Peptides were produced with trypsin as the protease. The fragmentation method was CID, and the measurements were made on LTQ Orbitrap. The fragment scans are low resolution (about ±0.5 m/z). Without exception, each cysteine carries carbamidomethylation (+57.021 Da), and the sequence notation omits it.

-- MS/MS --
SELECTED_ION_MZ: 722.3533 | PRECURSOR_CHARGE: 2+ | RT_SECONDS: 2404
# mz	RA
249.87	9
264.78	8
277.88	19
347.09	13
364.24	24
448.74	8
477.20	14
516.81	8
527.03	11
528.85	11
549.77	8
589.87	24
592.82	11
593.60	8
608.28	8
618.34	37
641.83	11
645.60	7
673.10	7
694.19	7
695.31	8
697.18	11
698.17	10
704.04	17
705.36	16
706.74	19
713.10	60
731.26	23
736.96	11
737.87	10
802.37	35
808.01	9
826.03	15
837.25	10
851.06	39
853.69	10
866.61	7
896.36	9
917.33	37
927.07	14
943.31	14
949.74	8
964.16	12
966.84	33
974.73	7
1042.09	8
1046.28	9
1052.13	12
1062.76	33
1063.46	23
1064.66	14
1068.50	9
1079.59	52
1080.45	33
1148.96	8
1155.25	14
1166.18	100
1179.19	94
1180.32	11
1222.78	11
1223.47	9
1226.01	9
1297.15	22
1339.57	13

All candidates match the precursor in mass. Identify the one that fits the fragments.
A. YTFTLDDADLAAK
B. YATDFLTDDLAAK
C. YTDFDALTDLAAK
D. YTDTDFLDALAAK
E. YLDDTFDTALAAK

YTDFDALTDLAAK, listed as C. In terms of matched b and y ions, the counts are 8 for A, 5 for B, 17 for C, 7 for D and 6 for E.

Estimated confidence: 99%
What each peak is: y11+ = 1179.19 | y6+ = 618.34 | y9+ = 917.33 | y8+ = 802.37 | y7+ = 731.26 | b7+ = 826.03 | b8+ = 927.07 | b10+ = 1155.25 | b4+ = 527.03 | y11+ 13C = 1180.32 | b5+ = 641.83 | b9+ = 1042.09 | b2+ = 264.78